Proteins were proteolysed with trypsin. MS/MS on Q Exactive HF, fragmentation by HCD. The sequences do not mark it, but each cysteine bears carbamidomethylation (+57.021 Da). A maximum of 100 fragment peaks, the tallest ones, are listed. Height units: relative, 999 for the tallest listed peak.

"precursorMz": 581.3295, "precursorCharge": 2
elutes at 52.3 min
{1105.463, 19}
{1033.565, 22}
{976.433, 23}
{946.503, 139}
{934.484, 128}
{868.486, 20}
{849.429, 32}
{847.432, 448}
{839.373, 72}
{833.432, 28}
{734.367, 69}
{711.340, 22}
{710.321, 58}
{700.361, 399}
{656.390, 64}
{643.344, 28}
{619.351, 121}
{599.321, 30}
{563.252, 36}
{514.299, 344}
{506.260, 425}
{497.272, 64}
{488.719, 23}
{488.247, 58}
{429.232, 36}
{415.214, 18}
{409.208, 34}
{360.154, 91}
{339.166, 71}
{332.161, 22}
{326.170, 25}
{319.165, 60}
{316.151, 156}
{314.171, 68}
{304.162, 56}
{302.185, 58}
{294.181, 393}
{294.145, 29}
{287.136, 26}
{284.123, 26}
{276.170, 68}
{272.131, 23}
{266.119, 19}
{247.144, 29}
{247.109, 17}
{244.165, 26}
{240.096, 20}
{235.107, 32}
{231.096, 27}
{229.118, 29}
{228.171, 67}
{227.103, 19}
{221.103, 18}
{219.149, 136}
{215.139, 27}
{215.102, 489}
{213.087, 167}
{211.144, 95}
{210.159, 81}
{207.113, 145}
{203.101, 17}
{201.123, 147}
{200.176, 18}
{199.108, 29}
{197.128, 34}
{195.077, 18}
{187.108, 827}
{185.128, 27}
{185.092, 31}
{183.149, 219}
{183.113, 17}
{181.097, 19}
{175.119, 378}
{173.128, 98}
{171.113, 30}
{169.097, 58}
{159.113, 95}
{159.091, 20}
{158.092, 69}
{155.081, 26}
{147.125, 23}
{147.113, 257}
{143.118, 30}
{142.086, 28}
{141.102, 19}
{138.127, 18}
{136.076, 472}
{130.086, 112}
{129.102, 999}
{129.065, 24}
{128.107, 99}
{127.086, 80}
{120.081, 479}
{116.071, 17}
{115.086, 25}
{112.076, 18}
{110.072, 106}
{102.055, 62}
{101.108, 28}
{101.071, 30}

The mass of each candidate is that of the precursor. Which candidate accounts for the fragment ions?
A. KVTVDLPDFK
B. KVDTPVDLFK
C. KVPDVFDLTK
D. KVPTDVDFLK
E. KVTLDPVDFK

Best fit: A

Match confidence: 99%
Peaks accounted for:
a1: 101.108
F immonium: 120.081
y1-H2O: 129.102
y1-NH3: 130.086
y1: 147.113
a2: 200.176
b2-H2O: 210.159
b2-NH3: 211.144
b2: 228.171
y2-H2O: 276.170
y2: 294.181
int TVD: 316.151
int DLP: 326.170
int PDF: 360.154
y3: 409.208
int TVDL: 429.232
y4-H2O: 488.247
y4: 506.260
y5: 619.351
b6: 656.390
y6: 734.367
y7: 833.432
b8: 868.486
y8: 934.484
y9: 1033.565